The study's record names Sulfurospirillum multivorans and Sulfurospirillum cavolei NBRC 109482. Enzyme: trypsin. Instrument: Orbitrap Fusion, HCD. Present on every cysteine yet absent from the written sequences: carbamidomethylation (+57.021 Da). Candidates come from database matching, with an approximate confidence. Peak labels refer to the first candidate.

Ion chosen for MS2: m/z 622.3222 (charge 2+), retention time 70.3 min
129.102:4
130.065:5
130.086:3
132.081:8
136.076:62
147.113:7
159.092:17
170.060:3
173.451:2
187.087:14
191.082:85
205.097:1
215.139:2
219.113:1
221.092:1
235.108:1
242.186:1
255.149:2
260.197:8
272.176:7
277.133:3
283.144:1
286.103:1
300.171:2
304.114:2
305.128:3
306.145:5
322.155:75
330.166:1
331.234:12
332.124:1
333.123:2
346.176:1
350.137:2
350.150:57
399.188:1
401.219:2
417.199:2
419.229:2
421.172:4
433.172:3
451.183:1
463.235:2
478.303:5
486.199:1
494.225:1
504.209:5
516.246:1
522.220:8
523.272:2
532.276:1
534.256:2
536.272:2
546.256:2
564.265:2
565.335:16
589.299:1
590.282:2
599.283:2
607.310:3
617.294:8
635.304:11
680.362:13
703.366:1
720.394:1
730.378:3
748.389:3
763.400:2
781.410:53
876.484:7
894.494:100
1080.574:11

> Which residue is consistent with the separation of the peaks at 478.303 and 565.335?
The residue mass of serine (S) is 87.032, which matches the gap of 87.032.

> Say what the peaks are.
* 147.113 = y(1) +K
* 260.197 = y(2) +L
* 331.234 = y(3) +A
* 478.303 = y(4) +F
* 565.335 = y(5) +S
* 680.362 = y(6) +D
* 781.410 = y(7) +T
* 894.494 = y(8) +L
* 1080.574 = y(9) +W
* 350.150 = b(2) +YW
* 463.235 = b(3) +L
* 129.102 = y(1)-H2O
* 130.086 = y(1)-NH3
* 242.186 = y(2)-H2O
* 763.400 = y(7)-H2O
* 876.484 = y(8)-H2O
* 532.276 = y(9)-NH3^2
* 322.155 = a(2)
* 215.139 = int(LT)
* 219.113 = int(FA)
* 235.108 = int(SF)
* 272.176 = int(WL-CO)
* 286.103 = int(TDS-H2O)
* 300.171 = int(WL)
* 304.114 = int(TDS)
* 306.145 = int(SFA)
* 330.166 = int(LTD)
* 332.124 = int(DSF-H2O)
* 350.137 = int(DSF)
* 401.219 = int(WLT)
* 417.199 = int(LTDS)
* 419.229 = int(SFAL)
* 421.172 = int(DSFA)
* 451.183 = int(TDSF)
* 516.246 = int(WLTD)
* 136.076 = imm(Y)
* 159.092 = imm(W)

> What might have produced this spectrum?
YWLTDSFALK (secure)